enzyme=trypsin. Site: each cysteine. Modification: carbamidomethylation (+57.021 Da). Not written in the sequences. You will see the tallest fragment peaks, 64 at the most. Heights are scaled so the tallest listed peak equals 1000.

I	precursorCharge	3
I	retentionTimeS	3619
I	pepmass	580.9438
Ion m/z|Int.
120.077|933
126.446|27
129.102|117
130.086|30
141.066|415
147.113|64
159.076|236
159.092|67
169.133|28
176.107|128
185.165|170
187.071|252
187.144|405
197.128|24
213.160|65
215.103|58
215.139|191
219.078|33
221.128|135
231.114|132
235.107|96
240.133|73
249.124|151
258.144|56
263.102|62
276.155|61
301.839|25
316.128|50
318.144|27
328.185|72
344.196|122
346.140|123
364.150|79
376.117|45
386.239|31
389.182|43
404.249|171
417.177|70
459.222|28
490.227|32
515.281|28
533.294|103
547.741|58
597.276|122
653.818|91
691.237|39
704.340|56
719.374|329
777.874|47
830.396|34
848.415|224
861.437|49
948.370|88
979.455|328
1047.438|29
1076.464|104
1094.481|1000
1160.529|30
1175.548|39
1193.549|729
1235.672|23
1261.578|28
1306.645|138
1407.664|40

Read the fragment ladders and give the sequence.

Charge 3+ and m/z 580.9438 put the neutral mass of the precursor at 1739.810 Da.

y series, reading in from the C-terminus, initial value water plus a proton (19.018):
y1 147.113: +128.095 = K
y2 276.155: +129.042 = E
y3 404.249: +128.094 = K
y4 533.294: +129.045 = E
y5 719.374: +186.080 = W
y6 848.415: +129.041 = E
y7 979.455: +131.040 = M
y8 1094.481: +115.026 = D
y9 1193.549: +99.068 = V
y10 1306.645: +113.096 = L/I
Remainder from the last y ion to MH+: 434.17 = a gap, left open

From these steps alone: {434.17}LVDMEWEKEK. Read L as L or I.

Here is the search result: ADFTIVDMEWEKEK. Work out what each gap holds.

- ADFT: calculated 434.180, observed 434.17
The peptide's calculated mass is 1739.808 Da.

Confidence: very strong
Fragment matches:
- y1, 147.113
- y2, 276.155
- y3, 404.249
- y4, 533.294
- y5, 719.374
- y6, 848.415
- y7, 979.455
- y7(2+), 490.227
- y8, 1094.481
- y8(2+), 547.741
- y9, 1193.549
- y9(2+), 597.276
- y10, 1306.645
- y10(2+), 653.818
- y11, 1407.664
- y11(2+), 704.340
- y12(2+), 777.874
- b2, 187.071
- y1-H2O, 129.102
- y1-NH3, 130.086
- y2-H2O, 258.144
- y3-H2O, 386.239
- y4-H2O, 515.281
- y6-H2O, 830.396
- y8-H2O, 1076.464
- y9-H2O, 1175.548
- b3-H2O, 316.128
- b4-H2O, 417.177
- a2, 159.076
- internal IV-CO, 185.165
- internal TI-CO, 187.144
- internal TI-H2O, 197.128
- internal IV, 213.160
- internal VD, 215.103
- internal TI, 215.139
- internal FT-CO, 221.128
- internal FT-H2O, 231.114
- internal DF-CO, 235.107
- internal FT, 249.124
- internal DF, 263.102
- internal IVD, 328.185
- internal VDM, 346.140
- internal DFT, 364.150
- internal DME, 376.117
- imm W, 159.092